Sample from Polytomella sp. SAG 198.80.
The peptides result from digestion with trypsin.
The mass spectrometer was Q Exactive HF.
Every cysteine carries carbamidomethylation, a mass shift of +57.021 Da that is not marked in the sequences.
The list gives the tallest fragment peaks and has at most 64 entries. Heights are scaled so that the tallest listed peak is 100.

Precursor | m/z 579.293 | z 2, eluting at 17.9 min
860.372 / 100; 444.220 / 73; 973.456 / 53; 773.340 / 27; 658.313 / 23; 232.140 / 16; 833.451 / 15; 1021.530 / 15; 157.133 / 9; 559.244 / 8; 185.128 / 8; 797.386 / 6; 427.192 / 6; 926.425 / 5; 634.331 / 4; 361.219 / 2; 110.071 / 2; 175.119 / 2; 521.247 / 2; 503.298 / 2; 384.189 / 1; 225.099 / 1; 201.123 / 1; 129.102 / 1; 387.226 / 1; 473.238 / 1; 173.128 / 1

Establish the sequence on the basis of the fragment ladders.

Neutral precursor mass: 1156.571 Da, from m/z 579.293 at charge 2+.

y series from the C-terminal end, starting value H2O + H+ (19.018):
y1 175.119: +156.101 = R
y2 232.140: +57.021 = G
y4 444.220: +212.080 = a mass that would fit D + P
y5 559.244: +115.024 = D
y6 658.313: +99.069 = V
y7 773.340: +115.027 = D
y8 860.372: +87.032 = S
y9 973.456: +113.084 = L/I
From the last y ion to the intact peptide (MH+): 184.12 = a mass that would fit A + L/I

Result: [184.12 Da]LSDVD[212.080 Da]GR, incomplete where a mass is shown. Leu and Ile weigh the same, so both are written L.

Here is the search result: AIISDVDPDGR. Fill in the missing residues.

184.12 Da is AI, whose residues add up to 184.121.
212.080 Da is PD, whose residues add up to 212.080.
The peptide's calculated mass is 1156.572 Da.

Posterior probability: 99%
Peak assignments:
  175.119 y1
  232.140 y2
  444.220 y4
  559.244 y5
  658.313 y6
  773.340 y7
  860.372 y8
  973.456 y9
  185.128 b2
  427.192 y4-NH3
  157.133 a2
  173.128 IS-CO internal
  201.123 IS internal